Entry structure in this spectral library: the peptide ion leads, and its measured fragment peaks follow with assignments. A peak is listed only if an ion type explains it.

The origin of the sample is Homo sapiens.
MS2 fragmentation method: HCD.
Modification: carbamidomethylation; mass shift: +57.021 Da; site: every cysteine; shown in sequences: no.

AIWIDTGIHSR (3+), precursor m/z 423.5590
110.071 6 imm. H
157.132 100 a2
159.090 48 imm. W
175.117 11 y1
185.127 18 b2
200.107 8 y3++
262.148 16 y2
285.159 6 y5++
326.676 5 y6-H2O++
335.682 15 y6++
384.189 5 y7-H2O++
393.195 9 y7++
399.207 27 y3
512.292 6 y4
534.264 11 y9-NH3++
569.310 23 y5
670.357 42 y6
767.372 7 y7-H2O
785.383 58 y7
898.464 7 y8
Confidence in the match: confident

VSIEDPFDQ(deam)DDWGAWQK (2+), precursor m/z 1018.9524
120.081 21 imm. F
129.102 20 y1-H2O
147.113 19 y1
159.092 52 imm. W
159.113 24 a2
169.097 21 b2-H2O
173.128 94 internal SI-CO
187.107 74 b2
201.123 65 internal SI
215.139 25 internal IE-CO
217.133 36 internal PF-CO
243.134 45 internal IE
245.077 22 internal ED
245.128 30 internal PF
257.161 29 y2-H2O
258.145 43 y2-NH3
275.171 53 y2
282.181 100 b3-H2O
315.145 41 internal WQ
330.165 36 internal SIE
358.161 62 internal IED
360.155 58 internal DPF
445.193 36 internal SIED
461.251 72 y3
532.286 37 y4
544.262 20 b5
589.309 85 y5
604.223 19 internal PFDQ(deam)D
719.250 29 internal PFDQ(deam)DD
747.323 18 y12++
775.389 70 y6
890.416 35 y7
1005.448 23 y8
1134.485 27 y9
1249.516 37 y10
1396.595 22 y11
1493.634 59 y12
Confidence in the match: confident

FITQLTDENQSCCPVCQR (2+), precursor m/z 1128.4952
175.118 19 y1
230.113 32 internal TQ
233.164 29 a2
261.159 28 b2
303.177 22 y2
325.186 7 internal ITQ-H2O
343.195 22 internal ITQ
362.207 16 b3
446.182 4 y3-NH3
463.206 74 y3
472.254 12 b4-H2O
490.266 21 b4
586.321 7 b5-NH3
603.349 16 b5
659.327 100 y5
704.397 5 b6
802.342 8 y6-NH3
819.348 38 y6
979.385 34 y7
1066.420 61 y8
1194.483 26 y9
1291.490 4 y10-NH3
1308.517 41 y10
1420.561 4 y11-NH3
1437.572 24 y11
1552.601 32 y12
1636.615 10 y13-NH3
1653.642 57 y13
1766.698 22 y14
1995.817 4 y16
Confidence in the match: confident

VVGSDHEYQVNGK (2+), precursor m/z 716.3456
129.102 44 y1-H2O
130.086 27 y1-NH3
136.075 17 imm. Y
147.112 46 y1
171.149 100 a2
199.143 34 b2
204.134 68 y2
301.149 37 y3-NH3
318.176 54 y3
417.244 21 y4
617.275 34 y11++
724.322 23 b7
Confidence in the match: confident

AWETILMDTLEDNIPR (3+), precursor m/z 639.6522
175.118 11 y1
183.148 29 internal IP-CO
187.143 20 internal TI-CO
211.144 18 internal IP
215.138 20 internal TI
230.128 24 a2
243.133 8 internal LE
255.144 20 y2-NH3
258.122 49 b2
272.170 58 y2
470.202 11 b4-H2O
499.297 46 y4
583.288 23 b5-H2O
614.326 49 y5
696.373 18 b6-H2O
743.366 100 y6
856.449 37 y7
957.494 8 y8
1072.519 29 y9
1203.559 19 y10
Confidence in the match: confident